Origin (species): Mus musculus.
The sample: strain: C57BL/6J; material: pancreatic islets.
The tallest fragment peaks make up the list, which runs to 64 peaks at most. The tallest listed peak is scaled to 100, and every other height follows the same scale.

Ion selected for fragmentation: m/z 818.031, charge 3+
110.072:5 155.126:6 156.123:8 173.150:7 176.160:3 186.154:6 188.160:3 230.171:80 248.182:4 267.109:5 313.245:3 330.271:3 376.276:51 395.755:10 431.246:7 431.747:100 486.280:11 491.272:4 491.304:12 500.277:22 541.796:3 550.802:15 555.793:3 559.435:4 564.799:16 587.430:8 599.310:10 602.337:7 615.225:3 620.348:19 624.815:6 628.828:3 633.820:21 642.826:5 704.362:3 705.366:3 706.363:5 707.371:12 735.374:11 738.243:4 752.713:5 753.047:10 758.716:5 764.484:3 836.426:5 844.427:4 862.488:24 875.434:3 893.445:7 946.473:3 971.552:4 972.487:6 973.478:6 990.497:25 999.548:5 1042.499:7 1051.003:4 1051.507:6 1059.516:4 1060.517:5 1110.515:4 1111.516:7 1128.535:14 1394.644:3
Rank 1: (tmt)-K(tmt)C(cam)DHES(ph)S(ph)PGTDEDK(tmt), secure, 99%
Mods: a TMT 6/10/11-plex tag on the N-terminus, a TMT 6/10/11-plex tag on K1, carbamidomethylation on C2, phosphorylation on S6, phosphorylation on S7 and a TMT 6/10/11-plex tag on K14
Formula: C86[13C]12H159N22[15N]3O41P2S
Calculated mass: 2451.0635 Da
Explained intensity: 67%
Protein: Peptidyl-prolyl cis-trans isomerase G (Ppig, A2AR02)
Protein positions: 737-750
Stretches of unproven order: C2-D3
Peaks accounted for:
431.747	b(3)++
230.171	cleaved tag
376.276	y(1)
990.497	y(7)
862.488	b(3)
500.277	b(4)++
620.348	y(3)
564.799	b(5)++
491.304	y(2)
735.374	y(4)
599.310	b(6)-H3PO4++
587.430	b(1)
893.445	y(6)
602.337	y(3)-H2O
973.478	y(7)-NH3
972.487	y(7)-H2O
836.426	y(5)
999.548	b(4)
110.072	immonium H
267.109	int. HE
1060.517	y(8)-H3PO4 M+1
491.272	b(4)-H2O++
1059.516	y(8)-H3PO4
971.552	a(4)
559.435	a(1)
555.793	b(5)-H2O++
875.434	y(6)-H2O
615.225	int. PGTDED